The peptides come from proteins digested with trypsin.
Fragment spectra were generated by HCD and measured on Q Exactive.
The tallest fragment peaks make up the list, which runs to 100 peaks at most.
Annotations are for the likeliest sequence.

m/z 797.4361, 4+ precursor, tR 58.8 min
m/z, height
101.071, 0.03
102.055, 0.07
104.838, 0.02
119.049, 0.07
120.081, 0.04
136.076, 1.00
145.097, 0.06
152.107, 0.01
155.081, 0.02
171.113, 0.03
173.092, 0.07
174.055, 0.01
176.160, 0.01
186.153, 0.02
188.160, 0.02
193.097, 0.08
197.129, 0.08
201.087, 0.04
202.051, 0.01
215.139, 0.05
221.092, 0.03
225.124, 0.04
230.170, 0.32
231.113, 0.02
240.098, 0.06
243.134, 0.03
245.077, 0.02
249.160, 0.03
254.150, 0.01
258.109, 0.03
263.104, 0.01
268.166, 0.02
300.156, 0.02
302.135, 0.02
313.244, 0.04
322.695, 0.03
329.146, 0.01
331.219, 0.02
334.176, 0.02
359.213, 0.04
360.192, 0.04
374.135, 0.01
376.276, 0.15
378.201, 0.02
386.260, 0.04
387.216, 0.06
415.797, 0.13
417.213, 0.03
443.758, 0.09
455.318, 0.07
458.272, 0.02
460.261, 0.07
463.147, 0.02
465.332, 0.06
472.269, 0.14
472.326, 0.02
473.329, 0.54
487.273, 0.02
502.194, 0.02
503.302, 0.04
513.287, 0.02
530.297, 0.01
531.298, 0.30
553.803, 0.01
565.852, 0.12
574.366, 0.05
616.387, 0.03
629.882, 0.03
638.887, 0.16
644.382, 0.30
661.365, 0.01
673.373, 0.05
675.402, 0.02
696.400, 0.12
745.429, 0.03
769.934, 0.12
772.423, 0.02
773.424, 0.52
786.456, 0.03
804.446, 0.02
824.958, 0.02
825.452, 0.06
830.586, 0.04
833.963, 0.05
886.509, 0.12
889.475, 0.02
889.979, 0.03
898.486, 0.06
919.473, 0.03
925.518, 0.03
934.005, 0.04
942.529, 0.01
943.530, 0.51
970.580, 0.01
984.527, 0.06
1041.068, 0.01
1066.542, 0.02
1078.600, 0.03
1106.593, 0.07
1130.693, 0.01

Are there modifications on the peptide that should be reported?
Yes. Present: a TMT 6/10/11-plex tag on the N-terminus, dioxidation on W17, a TMT 6/10/11-plex tag on K19 and a TMT 6/10/11-plex tag on K21.

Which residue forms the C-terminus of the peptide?
That is lysine (K).

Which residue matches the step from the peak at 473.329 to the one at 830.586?
Taking the difference yields 357.257, in agreement with lysine (K) with a TMT 6/10/11-plex tag, residue mass 357.258.

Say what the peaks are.
101.071	immonium Q
102.055	immonium E
120.081	immonium F
136.076	immonium Y
145.097	int. TA-CO
155.081	int. TA-H2O
171.113	int. LG
173.092	int. TA
193.097	int. GY-CO
197.129	int. LT-H2O
201.087	int. AE
215.139	int. LT
221.092	int. GY
225.124	int. IE-H2O
230.170	intact tag
240.098	int. EQ-H2O
243.134	int. IE
245.077	int. DE
258.109	int. EQ
263.104	int. FD
300.156	int. ELG
302.135	int. TAE
329.146	int. AEQ
331.219	a1
334.176	int. LGY
359.213	b1
360.192	int. YLT-H2O
376.276	y1
378.201	int. YLT
415.797	y3^2
455.318	y2-H2O
460.261	b2
463.147	int. DEW(diox)
465.332	y4^2
473.329	y2
503.302	a3
513.287	b3-H2O
531.298	b3
565.852	y5-NH3^2
574.366	y5^2
616.387	a4
629.882	y6-H2O^2
638.887	y6^2
644.382	b4
675.402	int. W(diox)VK(tmt)
696.400	y7^2
745.429	a5
769.934	y8^2
773.424	b5
804.446	int. EW(diox)VK(tmt)
824.958	y9-H2O^2
825.452	y9-NH3^2
830.586	y3
833.963	y9^2
886.509	b6
889.475	y10-H2O^2
889.979	y10-NH3^2
898.486	y10^2
925.518	b7-H2O
934.005	y11^2
943.530	b7
984.527	y12^2
1041.068	y13^2
1078.600	a8
1106.593	b8
1130.693	y5-NH3

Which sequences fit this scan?
(tmt)-ETAIELGYLTAEQFDEW(diox)VK(tmt)PK(tmt) - 0.90

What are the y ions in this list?
y1, y2, y3, y4, y5, y6, y7, y8, y9, y10, y11, y12 and y13.

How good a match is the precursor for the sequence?
Calculated m/z 797.4349 implies an error of +1.5 ppm.